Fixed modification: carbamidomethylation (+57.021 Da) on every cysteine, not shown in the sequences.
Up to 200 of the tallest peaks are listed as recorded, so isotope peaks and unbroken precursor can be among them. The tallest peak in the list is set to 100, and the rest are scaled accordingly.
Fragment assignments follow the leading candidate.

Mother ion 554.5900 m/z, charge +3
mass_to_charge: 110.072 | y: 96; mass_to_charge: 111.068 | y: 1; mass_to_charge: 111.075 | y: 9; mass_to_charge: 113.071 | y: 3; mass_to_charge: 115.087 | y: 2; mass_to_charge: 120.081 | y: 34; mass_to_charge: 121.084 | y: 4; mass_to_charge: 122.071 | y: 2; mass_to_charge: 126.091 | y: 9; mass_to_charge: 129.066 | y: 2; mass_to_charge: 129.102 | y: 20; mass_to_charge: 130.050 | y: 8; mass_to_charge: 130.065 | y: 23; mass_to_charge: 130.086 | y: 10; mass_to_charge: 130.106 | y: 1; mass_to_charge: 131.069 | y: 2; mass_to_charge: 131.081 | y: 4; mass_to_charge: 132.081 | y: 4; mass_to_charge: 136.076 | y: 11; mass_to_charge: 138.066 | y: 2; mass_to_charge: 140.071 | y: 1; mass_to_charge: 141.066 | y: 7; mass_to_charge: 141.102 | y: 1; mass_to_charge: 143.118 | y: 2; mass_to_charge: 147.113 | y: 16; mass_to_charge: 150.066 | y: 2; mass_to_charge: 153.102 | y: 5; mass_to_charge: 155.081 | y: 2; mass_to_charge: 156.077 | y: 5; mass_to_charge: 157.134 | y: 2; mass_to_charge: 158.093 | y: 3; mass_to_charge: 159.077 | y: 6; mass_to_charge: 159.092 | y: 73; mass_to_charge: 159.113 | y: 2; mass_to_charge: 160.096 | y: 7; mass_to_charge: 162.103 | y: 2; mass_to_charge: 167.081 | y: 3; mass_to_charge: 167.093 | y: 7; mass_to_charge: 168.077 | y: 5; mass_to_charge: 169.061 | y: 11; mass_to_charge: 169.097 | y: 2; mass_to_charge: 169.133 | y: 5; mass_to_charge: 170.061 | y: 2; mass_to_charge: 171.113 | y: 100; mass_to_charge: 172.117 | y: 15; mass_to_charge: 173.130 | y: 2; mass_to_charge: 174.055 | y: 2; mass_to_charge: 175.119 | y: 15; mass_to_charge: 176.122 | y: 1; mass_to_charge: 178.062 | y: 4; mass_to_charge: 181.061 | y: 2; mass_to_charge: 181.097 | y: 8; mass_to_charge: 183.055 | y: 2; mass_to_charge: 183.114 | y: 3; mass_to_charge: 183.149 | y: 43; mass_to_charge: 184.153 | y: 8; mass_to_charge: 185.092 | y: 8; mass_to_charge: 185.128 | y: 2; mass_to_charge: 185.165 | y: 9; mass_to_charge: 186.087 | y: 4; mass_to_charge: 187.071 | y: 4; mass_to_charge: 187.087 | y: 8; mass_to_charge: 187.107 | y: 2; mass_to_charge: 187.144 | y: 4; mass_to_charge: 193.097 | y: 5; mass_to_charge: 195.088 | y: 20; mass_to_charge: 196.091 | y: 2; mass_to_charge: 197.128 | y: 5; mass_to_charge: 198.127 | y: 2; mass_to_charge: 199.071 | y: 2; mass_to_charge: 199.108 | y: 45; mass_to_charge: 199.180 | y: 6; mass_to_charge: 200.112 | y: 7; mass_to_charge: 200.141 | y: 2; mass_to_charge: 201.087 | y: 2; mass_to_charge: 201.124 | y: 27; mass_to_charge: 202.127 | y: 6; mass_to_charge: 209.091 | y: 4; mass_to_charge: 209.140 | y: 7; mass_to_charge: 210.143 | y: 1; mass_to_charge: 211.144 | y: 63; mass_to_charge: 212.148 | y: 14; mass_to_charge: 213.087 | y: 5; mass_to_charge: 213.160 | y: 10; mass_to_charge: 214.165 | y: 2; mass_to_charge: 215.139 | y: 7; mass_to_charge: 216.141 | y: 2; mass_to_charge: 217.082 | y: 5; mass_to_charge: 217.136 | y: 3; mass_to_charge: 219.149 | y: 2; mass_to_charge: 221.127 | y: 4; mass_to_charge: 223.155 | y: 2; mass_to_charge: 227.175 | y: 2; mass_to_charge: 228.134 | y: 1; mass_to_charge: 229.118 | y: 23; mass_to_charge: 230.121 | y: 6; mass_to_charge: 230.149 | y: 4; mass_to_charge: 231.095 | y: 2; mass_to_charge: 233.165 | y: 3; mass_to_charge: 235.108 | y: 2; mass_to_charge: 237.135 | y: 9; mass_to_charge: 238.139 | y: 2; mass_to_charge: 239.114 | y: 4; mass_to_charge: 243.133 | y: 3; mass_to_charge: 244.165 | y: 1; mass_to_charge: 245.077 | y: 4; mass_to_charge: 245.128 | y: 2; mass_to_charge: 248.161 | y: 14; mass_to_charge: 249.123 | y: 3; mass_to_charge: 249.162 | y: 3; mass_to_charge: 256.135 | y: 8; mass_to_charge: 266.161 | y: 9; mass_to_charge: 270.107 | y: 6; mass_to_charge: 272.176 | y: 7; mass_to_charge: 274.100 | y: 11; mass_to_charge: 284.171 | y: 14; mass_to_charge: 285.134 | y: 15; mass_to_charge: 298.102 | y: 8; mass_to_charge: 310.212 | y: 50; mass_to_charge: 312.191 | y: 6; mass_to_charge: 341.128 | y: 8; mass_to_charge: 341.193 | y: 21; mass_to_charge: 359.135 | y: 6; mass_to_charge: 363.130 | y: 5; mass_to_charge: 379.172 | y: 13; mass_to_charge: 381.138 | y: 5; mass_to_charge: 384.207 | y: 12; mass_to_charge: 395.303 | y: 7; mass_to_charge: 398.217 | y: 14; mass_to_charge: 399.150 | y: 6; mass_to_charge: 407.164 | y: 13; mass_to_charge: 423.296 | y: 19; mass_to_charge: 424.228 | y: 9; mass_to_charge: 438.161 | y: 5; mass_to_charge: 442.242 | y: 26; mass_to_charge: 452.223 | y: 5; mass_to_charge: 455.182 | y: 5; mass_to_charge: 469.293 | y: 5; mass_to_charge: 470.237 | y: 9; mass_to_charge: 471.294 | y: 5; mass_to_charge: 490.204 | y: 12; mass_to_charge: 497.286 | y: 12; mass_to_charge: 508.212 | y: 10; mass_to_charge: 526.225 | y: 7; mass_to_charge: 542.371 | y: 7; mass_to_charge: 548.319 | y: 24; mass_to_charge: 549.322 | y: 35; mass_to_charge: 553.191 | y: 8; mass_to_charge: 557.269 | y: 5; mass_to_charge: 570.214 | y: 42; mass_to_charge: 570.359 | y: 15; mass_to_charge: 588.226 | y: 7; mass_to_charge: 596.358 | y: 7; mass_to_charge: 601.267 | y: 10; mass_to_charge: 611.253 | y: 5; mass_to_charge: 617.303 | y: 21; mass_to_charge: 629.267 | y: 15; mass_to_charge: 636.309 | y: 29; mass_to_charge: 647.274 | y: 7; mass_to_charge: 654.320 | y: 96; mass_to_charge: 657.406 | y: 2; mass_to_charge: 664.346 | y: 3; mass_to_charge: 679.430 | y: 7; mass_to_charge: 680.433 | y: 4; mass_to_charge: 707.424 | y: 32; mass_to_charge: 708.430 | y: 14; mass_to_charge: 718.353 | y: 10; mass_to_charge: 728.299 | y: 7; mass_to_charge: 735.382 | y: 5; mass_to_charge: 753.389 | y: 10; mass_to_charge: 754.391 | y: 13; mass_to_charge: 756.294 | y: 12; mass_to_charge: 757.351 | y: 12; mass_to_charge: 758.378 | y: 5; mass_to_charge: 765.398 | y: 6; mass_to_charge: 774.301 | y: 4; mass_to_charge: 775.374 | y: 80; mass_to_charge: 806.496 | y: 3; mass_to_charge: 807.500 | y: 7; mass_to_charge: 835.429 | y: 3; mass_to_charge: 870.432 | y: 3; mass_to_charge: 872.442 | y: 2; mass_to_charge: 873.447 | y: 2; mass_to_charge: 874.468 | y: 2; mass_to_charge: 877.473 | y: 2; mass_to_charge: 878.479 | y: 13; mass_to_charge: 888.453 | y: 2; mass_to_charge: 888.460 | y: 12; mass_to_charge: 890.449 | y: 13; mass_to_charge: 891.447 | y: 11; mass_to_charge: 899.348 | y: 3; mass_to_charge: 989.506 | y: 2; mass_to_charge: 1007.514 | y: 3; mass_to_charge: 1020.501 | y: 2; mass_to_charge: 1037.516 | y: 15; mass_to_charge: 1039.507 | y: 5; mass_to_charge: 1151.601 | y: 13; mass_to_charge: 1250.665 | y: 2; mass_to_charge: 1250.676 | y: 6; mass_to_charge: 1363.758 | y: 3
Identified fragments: 147.113 y1 +K, 284.171 y2 +H, 341.193 y3 +G, 470.237 y4 +E, 617.303 y5 +F, 718.353 y6 +T, 775.374 y7 +G, 888.460 y8 +I, 186.087 b2 +QG, 588.226 b6, 774.301 b7 +W, 129.102 y1-H2O, 130.086 y1-NH3, 266.161 y2-H2O, 452.223 y4-H2O, 168.077 b2-H2O, 169.061 b2-NH3, 298.102 b3-NH3, 399.150 b4-NH3, 570.214 b6-H2O, 756.294 b7-H2O, 158.093 a2, 359.135 internal GDW, 110.072 imm. H, 120.081 imm. F, 159.092 imm. W, 111.075 imm. H M+1, 121.084 imm. F M+1, 160.096 imm. W M+1
Peptide call: QGETGDWIGTFEGHK, 99%
Calculated mass: 1660.7481 Da
Intensity explained: 27%
Bond coverage: 10 of 14
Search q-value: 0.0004

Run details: The study's record names Spodoptera frugiperda and Trichoplusia ni. Conditions of this sample: strain: Sf21; material: cells; extract: tryptic peptides, high pH reversed-phase prefractionated; method: MaxQuant Andromeda peak list, HCD FTMS. The peptides result from digestion with trypsin. Charge deconvolution was applied to those fragments whose charge was readable.